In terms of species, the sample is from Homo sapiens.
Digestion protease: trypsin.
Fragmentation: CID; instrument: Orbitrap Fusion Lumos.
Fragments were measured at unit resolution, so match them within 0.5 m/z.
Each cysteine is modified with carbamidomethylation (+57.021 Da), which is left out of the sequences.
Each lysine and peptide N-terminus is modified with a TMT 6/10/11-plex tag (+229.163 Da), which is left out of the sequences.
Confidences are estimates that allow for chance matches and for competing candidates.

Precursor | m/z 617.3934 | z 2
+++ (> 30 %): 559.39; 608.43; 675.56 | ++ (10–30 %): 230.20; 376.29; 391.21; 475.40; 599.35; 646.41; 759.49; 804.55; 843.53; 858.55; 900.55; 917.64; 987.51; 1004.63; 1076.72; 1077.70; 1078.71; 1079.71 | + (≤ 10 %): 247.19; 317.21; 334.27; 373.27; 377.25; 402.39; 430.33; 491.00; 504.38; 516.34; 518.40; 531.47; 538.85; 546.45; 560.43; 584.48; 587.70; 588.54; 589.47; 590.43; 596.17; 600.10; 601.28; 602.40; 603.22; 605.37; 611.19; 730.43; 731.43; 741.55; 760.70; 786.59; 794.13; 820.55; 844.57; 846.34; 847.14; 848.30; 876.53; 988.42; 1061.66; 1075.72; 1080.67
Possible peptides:
1) SLESIVK | high, 99%
Mods: only the fixed ones
Molecular formula: C50[13C]8H102N10[15N]2O16
Calculated monoisotopic mass: 1232.7746 Da
Bonds covered: 6 of 6
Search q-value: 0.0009
Protein: Telomere-associated protein RIF1 (RIF1, Q5UIP0)
Position in protein: 533-539
Taxon: Homo sapiens
Order not fixed by the main ion series: none
Identified fragments: 317.21 is b1, 376.29 is y1, 377.25 is y1 13C, 402.39 is a2, 430.33 is b2, 475.40 is y2, 531.47 is a3, 559.39 is b3, 560.43 is b3 13C, 588.54 is y3, 589.47 is y3 13C, 608.43 is p-H2O++, 646.41 is b4, 675.56 is y4, 741.55 is b5-H2O, 759.49 is b5, 786.59 is y5-H2O, 804.55 is y5, 858.55 is b6, 900.55 is y6-NH3, 917.64 is y6